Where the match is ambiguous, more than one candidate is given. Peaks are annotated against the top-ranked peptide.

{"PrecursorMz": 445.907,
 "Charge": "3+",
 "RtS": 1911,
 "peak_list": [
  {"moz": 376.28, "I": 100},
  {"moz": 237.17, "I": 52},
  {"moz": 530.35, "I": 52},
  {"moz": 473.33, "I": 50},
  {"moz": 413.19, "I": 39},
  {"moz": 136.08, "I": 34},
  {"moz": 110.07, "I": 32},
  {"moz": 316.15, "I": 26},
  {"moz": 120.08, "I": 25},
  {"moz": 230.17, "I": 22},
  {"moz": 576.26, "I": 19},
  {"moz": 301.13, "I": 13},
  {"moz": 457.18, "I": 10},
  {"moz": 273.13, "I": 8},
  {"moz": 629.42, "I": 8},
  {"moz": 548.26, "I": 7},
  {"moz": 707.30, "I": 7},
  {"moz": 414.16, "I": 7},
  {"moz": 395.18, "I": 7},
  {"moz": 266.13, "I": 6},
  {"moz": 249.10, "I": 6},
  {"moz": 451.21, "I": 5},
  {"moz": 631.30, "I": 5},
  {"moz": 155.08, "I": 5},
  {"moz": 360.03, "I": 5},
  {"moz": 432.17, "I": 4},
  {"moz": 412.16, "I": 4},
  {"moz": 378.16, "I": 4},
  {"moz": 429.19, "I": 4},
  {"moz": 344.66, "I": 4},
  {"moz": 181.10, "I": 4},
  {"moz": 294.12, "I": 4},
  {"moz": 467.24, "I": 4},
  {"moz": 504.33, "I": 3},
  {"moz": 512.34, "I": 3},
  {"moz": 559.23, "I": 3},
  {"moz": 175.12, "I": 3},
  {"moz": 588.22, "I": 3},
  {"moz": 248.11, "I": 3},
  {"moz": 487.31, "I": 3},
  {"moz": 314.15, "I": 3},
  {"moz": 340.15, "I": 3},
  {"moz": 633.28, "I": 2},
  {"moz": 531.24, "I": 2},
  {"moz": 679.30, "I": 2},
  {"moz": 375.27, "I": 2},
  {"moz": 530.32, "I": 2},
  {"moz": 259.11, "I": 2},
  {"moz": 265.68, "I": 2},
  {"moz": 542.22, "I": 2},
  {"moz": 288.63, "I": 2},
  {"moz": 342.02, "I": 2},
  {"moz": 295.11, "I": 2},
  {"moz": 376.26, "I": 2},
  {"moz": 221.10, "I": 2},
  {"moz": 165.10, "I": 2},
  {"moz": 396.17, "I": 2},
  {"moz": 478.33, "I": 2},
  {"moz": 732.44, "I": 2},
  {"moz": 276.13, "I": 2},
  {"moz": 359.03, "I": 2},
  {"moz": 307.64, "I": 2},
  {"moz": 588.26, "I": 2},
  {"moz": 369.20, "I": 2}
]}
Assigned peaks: 376.28 [y1 +K[TMT6plex]], 473.33 [y2 +P], 237.17 [y2^2+], 530.35 [y3 +G], 265.68 [y3^2+], 629.42 [y4 +V], 276.13 [b2 +FQ], 413.19 [b3 +H], 576.26 [b4 +Y], 288.63 [b4^2+], 707.30 [b5 +M], 512.34 [y3-H2O], 259.11 [b2-NH3], 395.18 [b3-H2O], 396.17 [b3-NH3], 559.23 [b4-NH3], 548.26 [a4], 679.30 [a5], 155.08 [internal GP], 266.13 [internal QH], 273.13 [internal HY-CO], 295.11 [internal YM], 301.13 [internal HY], 429.19 [internal QHY], 432.17 [internal HYM], 531.24 [internal HYMV], 110.07 [Imm-H], 120.08 [Imm-F], 136.08 [Imm-Y], 230.17 [cleaved tag]
Best hit: FQHYMVGPK[TMT6plex], probability 99%
PTMs: a TMT 6/10/11-plex tag on K9; Chemical formula: C60[13C]4H95N14[15N]O14S; Monoisotopic mass: 1334.7008 Da; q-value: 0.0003; Taxon: Mus musculus; Precursor neutral mass: 1334.699 Da

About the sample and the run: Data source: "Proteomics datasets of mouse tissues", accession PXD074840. Species of origin: Mus musculus. Digestion enzyme: trypsin. Peptides were fragmented with HCD and the spectra were recorded on Orbitrap Exploris 240.